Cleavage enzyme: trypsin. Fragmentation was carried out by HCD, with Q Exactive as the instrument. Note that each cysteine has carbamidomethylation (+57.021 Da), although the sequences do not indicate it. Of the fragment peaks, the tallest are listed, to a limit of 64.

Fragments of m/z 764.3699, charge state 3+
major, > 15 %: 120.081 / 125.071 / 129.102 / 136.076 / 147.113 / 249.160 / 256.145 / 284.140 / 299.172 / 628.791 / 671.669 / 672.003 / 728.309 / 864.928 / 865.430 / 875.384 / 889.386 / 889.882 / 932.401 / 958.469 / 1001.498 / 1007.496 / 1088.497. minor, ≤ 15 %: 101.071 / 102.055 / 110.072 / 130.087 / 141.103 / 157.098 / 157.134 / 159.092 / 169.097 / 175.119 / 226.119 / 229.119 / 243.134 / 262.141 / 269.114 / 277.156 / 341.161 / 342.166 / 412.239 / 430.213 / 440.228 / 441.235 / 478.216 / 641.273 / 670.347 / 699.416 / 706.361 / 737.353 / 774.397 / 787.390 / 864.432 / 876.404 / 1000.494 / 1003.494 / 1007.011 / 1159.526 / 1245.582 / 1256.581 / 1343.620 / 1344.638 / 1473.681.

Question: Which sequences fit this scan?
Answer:
#1 IANMLYLESPAGVGFSYSEDK (very high)

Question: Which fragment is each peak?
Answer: E immonium at 102.06, F immonium at 120.08, y1-H2O at 129.10, y1-NH3 at 130.09, Y immonium at 136.08, internal-PA-CO at 141.10, y1 at 147.11, internal-GV at 157.10, a2 at 157.13, internal-PA at 169.10, internal-PAG at 226.12, internal-LE at 243.13, internal-LY-CO at 249.16, y2 at 262.14, internal-LY at 277.16, b3 at 299.17, b4 at 430.21, y4 at 478.22, y12^2 at 628.79, y5 at 641.27, b6 at 706.36, y6 at 728.31, y7 at 875.38, y8 at 932.40, y10 at 1088.50, y11 at 1159.53, y12 at 1256.58, y13 at 1343.62

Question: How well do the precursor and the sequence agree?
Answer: The calculated value is m/z 764.3682, and the resulting error is +2.2 ppm.

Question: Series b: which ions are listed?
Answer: b3, b4 and b6.